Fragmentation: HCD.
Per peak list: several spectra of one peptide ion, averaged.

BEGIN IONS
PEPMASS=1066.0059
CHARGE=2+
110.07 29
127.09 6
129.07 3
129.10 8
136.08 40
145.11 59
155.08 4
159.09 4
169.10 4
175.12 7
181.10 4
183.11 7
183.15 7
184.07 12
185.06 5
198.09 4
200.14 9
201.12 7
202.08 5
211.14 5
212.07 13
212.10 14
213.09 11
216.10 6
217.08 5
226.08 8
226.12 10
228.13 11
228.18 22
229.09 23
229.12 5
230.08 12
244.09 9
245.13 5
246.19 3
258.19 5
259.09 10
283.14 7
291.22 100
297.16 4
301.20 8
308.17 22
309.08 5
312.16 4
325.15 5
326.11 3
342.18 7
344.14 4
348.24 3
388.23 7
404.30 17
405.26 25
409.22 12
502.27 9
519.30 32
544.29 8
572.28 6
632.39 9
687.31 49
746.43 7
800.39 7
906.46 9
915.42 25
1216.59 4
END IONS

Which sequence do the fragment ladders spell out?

The precursor m/z of 1066.0059 at charge 2+ translates to a neutral mass of 2129.997 Da.

y ions, from the C-terminus, starting at water plus a proton (19.018):
y1 291.22: +272.20 = K(+144.10)
y2 405.26: +114.04 = N
y3 519.30: +114.04 = N
y4 632.39: +113.09 = L/I
y5 746.43: +114.04 = N
y? 906.46: +160.03 = perhaps C + G (order unknown)
y? 1216.59: +310.13 = perhaps F + Y (order unknown)
Interval from the last y ion to the full peptide (MH+): 914.41 = a gap that this step does not resolve

b series read N-terminus first; origin at a proton (1.007):
b1 308.17: +307.16 = Y with the terminal +144.10
b2 409.22: +101.05 = T
b3 572.28: +163.06 = Y
b4 687.31: +115.03 = D
b5 800.39: +113.08 = L/I
b6 915.42: +115.03 = D

So far the sequence reads [iTRAQ4plex]-YTYDLD[310.13][160.03]NLNNK[iTRAQ4plex], with masses in place of the unread parts. L = Leu or Ile.

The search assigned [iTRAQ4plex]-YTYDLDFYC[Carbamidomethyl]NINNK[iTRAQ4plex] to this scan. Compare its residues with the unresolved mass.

310.13 Da is FY, whose residues add up to 310.132.
160.03 Da is C[Carbamidomethyl], whose residues add up to 160.031.
The peptide's calculated mass is 2129.997 Da.

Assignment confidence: almost certain
Fragment assignments: 291.22 = y(1) +K[iTRAQ4plex]; 405.26 = y(2) +N; 519.30 = y(3) +N; 632.39 = y(4) +I; 746.43 = y(5) +N; 906.46 = y(6) +C[Carbamidomethyl]; 1216.59 = y(8) +FY; 308.17 = b(1) +[iTRAQ4plex]-Y; 409.22 = b(2) +T; 572.28 = b(3) +Y; 687.31 = b(4) +D; 800.39 = b(5) +L; 915.42 = b(6) +D; 388.23 = y(2)-NH3; 502.27 = y(3)-NH3; 544.29 = a(3); 200.14 = internal NI-CO; 201.12 = internal DL-CO; 228.13 = internal NI; 229.09 = internal NN; 229.12 = internal DL; 342.18 = internal NIN; 344.14 = internal DLD; 136.08 = immonium Y; 145.11 = whole tag